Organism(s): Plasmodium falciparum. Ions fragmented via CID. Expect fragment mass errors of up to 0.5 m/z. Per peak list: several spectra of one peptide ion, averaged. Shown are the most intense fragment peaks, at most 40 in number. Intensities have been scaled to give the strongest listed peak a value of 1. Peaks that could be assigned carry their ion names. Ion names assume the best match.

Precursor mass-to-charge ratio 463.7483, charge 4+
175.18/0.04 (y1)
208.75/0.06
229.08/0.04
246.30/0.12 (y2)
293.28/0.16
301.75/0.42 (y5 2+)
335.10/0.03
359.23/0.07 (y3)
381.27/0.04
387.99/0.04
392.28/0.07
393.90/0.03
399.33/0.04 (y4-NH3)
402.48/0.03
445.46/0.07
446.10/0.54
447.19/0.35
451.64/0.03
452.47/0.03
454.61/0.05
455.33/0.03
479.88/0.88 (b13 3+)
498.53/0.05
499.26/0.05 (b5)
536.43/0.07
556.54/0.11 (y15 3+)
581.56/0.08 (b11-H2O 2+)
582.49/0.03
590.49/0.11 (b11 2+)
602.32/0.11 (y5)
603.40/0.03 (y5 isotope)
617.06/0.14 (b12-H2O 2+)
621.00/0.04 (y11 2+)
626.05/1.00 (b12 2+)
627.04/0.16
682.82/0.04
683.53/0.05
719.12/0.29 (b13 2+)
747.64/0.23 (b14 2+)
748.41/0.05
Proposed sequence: GKPTDLSIHETAWGLAR
Est. probability: 0.99
Modifications: none
Matched intensity: 65%
Protein's organism: Plasmodium falciparum
Order not shown by the fragments: G1-K2, P3-D5, S7-T11